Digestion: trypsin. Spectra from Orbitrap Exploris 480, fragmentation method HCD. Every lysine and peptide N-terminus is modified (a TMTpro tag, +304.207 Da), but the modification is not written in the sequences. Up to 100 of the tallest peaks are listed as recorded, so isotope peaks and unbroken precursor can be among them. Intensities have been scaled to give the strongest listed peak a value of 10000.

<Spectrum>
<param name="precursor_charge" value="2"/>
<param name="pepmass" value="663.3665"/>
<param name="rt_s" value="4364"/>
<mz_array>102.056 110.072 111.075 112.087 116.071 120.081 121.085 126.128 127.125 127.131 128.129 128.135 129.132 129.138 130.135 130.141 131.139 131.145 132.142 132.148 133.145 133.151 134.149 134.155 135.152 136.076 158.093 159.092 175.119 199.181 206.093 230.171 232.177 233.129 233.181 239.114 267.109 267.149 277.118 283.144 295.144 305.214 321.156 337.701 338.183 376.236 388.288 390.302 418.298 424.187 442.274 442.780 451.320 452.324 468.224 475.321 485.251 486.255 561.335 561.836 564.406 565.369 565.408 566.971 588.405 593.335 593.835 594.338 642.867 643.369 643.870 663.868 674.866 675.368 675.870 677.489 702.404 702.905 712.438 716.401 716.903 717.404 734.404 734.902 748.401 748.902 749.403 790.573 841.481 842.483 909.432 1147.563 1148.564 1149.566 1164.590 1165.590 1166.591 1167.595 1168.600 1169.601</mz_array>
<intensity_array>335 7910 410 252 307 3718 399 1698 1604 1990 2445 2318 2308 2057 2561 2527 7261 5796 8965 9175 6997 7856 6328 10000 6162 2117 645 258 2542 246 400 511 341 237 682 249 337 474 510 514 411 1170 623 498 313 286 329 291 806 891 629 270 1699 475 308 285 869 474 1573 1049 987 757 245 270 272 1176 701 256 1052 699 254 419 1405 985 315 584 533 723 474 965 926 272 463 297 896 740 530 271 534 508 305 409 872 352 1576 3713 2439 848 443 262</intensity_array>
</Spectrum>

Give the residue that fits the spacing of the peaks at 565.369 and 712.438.
Observed 147.069, residue mass 147.068, matched to phenylalanine (F).

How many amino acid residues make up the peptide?
Residues: 7.

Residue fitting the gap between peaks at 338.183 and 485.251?
Subtraction gives 147.068, which matches the residue mass of phenylalanine (F) (147.068).

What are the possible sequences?
LFFEFYR - 99%

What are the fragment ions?
mz,ion
102.056,imm E
112.087,imm R-NH3
120.081,imm F
121.085,imm F isotope
126.128,reporter
127.125,reporter
127.131,reporter
128.129,reporter
128.135,reporter
129.132,reporter
129.138,reporter
130.135,reporter
130.141,reporter
131.139,reporter
131.145,reporter
132.142,reporter
132.148,reporter
133.145,reporter
133.151,reporter
134.149,reporter
134.155,reporter
135.152,reporter
136.076,imm Y
158.093,y1-NH3
175.119,y1
305.214,cleaved tag
321.156,y2-NH3
338.183,y2
390.302,a1
418.298,b1
424.187,int(FFE)
468.224,y3-NH3
485.251,y3
486.255,y3 isotope
565.369,b2
712.438,b3
841.481,b4
842.483,b4 isotope

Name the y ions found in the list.
y1, y2 and y3.

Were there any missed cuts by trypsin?
Missed sites: 0.

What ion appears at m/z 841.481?
The ion at m/z 841.481 is b4, corresponding to the first 4 residues (LFFE), charge 1+.